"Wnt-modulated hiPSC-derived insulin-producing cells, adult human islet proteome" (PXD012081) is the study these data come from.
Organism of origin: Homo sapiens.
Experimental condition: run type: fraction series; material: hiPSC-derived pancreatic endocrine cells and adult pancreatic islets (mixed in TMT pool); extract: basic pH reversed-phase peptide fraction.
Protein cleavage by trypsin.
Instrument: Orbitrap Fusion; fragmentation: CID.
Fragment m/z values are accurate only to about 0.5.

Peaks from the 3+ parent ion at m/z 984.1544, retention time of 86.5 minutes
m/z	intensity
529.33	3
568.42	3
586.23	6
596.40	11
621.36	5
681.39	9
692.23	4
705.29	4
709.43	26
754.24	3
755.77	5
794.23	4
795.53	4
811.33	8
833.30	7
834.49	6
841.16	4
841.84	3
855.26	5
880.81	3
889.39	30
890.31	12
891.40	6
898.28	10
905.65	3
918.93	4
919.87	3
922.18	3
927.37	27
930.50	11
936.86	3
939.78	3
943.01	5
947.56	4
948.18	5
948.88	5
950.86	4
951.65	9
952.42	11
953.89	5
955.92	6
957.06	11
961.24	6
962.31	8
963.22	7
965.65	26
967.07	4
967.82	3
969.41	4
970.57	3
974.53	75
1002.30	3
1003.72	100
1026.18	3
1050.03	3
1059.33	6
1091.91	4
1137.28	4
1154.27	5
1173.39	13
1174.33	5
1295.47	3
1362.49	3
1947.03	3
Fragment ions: 529.33 = y5, 586.23 = y6 +G, 754.24 = y8 +PA, 811.33 = y9 +G, 898.28 = y10 +S, 969.41 = y11 +A, 1154.27 = y13 +QG, 755.77 = y17^2+, 889.39 = y20^2+ +PP(ox)G, 974.53 = y22^2+ +P(ox)G, 1059.33 = y24^2+ +GL, 705.29 = b5, 833.30 = b6 +Q, 1003.72 = b8 +GL, 1173.39 = b10 +P(ox)G, 794.23 = y9-17, 952.42 = y11-17, 953.89 = b18-18^2+, 965.65 = y22-18^2+ or y22-17^2+, 1174.33 = b10 13C
Candidates, best first:
1. (tmt)-GFTGLQGLP(ox)GPP(ox)GPSGDQGASGPAGP(ox)SGPR	very low, 35%
2. (tmt)-GFTGLQGLP(ox)GPP(ox)GPSGDQGASGPAGPSGP(ox)R	very low, 35%